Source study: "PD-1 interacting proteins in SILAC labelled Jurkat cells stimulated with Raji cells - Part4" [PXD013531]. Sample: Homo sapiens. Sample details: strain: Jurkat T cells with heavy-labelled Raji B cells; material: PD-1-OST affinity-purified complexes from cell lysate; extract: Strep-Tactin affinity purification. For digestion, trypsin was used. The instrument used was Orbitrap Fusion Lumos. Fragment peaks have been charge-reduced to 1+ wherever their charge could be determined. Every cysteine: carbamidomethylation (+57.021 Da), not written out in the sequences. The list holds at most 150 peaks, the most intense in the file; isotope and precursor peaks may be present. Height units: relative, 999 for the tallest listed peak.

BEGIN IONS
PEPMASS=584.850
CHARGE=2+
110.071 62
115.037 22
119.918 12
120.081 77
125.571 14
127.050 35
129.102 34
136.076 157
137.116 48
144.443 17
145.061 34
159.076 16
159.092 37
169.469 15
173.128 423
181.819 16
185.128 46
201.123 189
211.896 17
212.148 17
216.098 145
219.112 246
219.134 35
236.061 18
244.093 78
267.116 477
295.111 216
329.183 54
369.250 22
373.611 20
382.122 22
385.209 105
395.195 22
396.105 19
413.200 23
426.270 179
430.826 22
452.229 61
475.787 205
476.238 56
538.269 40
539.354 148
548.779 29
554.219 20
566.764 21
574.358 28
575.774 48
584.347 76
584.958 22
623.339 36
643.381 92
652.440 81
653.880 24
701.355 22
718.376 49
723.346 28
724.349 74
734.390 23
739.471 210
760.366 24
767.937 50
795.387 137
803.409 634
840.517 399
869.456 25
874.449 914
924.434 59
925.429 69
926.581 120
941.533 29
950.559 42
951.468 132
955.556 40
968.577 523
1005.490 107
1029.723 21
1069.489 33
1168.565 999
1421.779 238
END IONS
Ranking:
1) TVQTSLLGLAR(+10) (confident)
Calculated monoisotopic mass: 1167.6851 Da
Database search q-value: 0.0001
From protein: Neurobeachin-like protein 2 (NBEAL2, Q6ZNJ1)
Position in protein: 1088-1098
Neutral mass: 1167.685 Da
Order not fixed by the main ion series: T1-V2, L9-A10
Labelled peaks: 185.128: y1; 369.250: y3; 426.270: y4; 539.354: y5; 652.440: y6; 739.471: y7; 840.517: y8; 968.577: y9; 201.123: b2; 329.183: b3; 950.559: y9-H2O; 475.787: y9-H2O(2+); 413.200: b4-NH3; 173.128: a2